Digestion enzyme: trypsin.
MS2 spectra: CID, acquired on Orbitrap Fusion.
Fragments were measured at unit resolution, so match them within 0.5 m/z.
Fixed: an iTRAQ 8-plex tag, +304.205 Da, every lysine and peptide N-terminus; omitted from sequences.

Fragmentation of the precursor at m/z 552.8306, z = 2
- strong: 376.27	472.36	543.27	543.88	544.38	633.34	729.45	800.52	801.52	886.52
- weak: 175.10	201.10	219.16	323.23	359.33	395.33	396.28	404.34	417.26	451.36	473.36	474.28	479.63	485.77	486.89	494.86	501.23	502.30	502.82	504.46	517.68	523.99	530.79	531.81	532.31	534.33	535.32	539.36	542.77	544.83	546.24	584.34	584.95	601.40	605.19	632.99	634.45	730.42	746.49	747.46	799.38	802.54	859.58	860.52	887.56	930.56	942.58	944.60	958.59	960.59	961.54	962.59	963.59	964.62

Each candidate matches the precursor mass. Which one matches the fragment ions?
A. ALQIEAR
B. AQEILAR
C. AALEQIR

Answer: B

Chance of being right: 0.90
Ions assigned: 175.10 = y1+, 359.33 = y3+, 376.27 = b1+, 472.36 = y4+, 473.36 = y4+ iso1, 504.46 = b2+, 543.88 = parent-H2O++, 584.34 = y5-NH3+, 601.40 = y5+, 633.34 = b3+, 634.45 = b3+ iso1, 729.45 = y6+, 730.42 = y6+ iso1, 746.49 = b4+, 747.46 = b4+ iso1, 859.58 = b5+, 860.52 = b5+ iso1, 930.56 = b6+